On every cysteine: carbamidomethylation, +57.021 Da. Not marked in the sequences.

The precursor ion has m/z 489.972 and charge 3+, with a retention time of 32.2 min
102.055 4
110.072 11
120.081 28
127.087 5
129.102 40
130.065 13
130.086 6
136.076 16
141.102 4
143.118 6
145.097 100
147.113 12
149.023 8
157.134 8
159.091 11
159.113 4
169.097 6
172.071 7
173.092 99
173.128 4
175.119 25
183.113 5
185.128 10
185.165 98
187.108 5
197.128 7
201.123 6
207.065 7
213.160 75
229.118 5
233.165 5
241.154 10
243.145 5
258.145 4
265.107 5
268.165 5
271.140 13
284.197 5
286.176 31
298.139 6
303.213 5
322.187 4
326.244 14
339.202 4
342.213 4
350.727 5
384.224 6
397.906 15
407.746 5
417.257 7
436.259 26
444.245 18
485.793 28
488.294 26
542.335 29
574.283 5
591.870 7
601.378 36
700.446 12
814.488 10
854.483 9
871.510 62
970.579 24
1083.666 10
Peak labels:
145.097 → a(2)
157.134 → int AL-CO
172.071 → int GN
173.092 → b(2)
175.119 → y(1)
185.128 → int AL
185.165 → int LV-CO
213.160 → int LV
243.145 → int NK
268.165 → b(3)-H2O
271.140 → int VGN
284.197 → int ALV
286.176 → b(3)
303.213 → y(2)
326.244 → int LVL
342.213 → y(6)-NH3^2+
350.727 → y(6)^2+
384.224 → int LVGN
407.746 → y(7)^2+
417.257 → y(3)
436.259 → y(8)^2+
485.793 → y(9)^2+
488.294 → y(4)
542.335 → y(10)^2+
591.870 → y(11)^2+
601.378 → y(5)
700.446 → y(6)
814.488 → y(7)
854.483 → y(8)-NH3
871.510 → y(8)
970.579 → y(9)
1083.666 → y(10)
Shortlist:
#1 TALVLVGNVLANKR [99%]
PTMs: none; Theoretical neutral mass: 1466.8933 Da; Intensity explained: 74%; Cleavages seen: 12 of 13; Protein match: Precorrin-4 C(11)-methyltransferase (cobM, C7GA35); Protein positions: 219-232; Protein's organism: Roseburia intestinalis; Observed mass: 1466.894 Da; Residues the ladder does not order: T1-A2

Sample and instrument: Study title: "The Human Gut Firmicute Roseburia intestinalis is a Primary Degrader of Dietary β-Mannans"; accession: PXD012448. The origin of the sample is Roseburia intestinalis L1-82. Sample details: strain: L1-82; genome: PRJNA30005; medium: YCFA with 0.5% acetylated galactoglucomannan; time: mid-exponential phase. Digestion: trypsin. The measurements used Q Exactive as the mass spectrometer and HCD for fragmentation.